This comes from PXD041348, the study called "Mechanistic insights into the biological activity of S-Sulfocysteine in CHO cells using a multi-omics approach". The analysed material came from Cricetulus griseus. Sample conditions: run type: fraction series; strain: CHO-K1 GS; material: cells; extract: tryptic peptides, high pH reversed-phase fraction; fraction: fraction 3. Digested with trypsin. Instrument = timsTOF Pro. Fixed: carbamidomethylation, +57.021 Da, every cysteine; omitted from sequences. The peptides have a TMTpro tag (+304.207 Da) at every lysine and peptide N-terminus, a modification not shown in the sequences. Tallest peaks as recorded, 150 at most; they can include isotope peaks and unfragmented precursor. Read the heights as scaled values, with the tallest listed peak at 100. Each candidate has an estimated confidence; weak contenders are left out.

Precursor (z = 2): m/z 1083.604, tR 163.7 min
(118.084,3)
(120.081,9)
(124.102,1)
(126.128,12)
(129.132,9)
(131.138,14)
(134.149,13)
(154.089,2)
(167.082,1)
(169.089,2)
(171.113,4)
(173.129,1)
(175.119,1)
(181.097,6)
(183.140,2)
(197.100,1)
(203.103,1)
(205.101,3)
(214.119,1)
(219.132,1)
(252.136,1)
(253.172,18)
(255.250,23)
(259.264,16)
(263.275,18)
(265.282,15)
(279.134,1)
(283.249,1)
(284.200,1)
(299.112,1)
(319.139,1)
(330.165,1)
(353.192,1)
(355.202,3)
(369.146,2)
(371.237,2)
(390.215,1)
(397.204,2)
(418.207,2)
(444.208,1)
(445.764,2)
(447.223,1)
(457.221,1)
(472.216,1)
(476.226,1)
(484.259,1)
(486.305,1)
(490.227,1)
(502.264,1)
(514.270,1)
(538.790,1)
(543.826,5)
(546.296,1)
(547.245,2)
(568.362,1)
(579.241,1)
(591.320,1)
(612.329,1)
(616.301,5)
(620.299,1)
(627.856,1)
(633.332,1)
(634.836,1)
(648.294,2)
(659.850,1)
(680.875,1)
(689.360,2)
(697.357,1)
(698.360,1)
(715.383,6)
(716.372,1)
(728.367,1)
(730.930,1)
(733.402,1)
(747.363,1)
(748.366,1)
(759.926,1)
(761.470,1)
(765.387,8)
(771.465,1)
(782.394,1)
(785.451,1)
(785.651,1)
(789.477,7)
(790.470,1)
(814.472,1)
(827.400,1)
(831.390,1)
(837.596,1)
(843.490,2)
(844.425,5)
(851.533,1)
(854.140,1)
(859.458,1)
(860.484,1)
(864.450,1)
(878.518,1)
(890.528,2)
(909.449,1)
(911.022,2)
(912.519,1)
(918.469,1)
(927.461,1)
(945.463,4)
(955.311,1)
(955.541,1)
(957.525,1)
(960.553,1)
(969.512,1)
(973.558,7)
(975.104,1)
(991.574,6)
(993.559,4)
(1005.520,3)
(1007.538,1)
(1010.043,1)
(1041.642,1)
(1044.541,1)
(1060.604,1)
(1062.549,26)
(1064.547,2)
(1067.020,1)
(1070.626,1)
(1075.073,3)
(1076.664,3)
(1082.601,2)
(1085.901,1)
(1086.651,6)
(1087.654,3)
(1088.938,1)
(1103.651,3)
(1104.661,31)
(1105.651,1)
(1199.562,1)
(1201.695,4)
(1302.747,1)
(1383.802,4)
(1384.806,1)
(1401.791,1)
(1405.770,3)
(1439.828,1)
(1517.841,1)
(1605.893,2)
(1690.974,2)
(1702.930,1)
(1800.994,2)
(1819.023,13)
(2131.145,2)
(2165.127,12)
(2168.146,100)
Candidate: LGQSVTTIPTVGFNVETV
Match probability: 0.99
Not ruled out: n/a
PTMs: only the fixed ones
Elemental formula: C91[13C]7H161N21[15N]2O31
Calculated mass: 2165.1904 Da
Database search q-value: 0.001
Protein match: ADP-ribosylation factor 6 (Arf6, G3IMU0)
Taxon: Cricetulus griseus
Neutral mass: 2165.193 Da
Termini: one end was not made by the enzyme
Stretches of unproven order: L1-V5, G12-F13, N14-V15
Fragment ions: 118.084 = y1, 120.081 = immonium F, 126.128 = reporter ion, 129.132 = reporter ion, 131.138 = reporter ion, 134.149 = reporter ion, 219.132 = y2, 319.139 = int(GFN), 330.165 = y3-H2O, 418.207 = int(VGFN), 444.208 = int(NVET), 490.227 = int(FNVE), 502.264 = int(PTVGF), 747.363 = y7-H2O, 748.366 = y7-H2O iso1, 765.387 = y7, 771.465 = b5-H2O, 789.477 = b5, 864.450 = y8, 890.528 = b6, 973.558 = b7-H2O, 991.574 = b7, 1044.541 = y10-H2O, 1062.549 = y10, 1075.073 = precursor-NH3 2+, 1076.664 = a8, 1086.651 = b8-H2O, 1087.654 = b8-H2O iso1, 1104.661 = b8, 1201.695 = b9, 1302.747 = b10, 1383.802 = b11-H2O, 1384.806 = b11-H2O iso1, 1605.893 = b13, 1702.930 = b14-NH3, 1800.994 = b15-H2O, 1819.023 = b15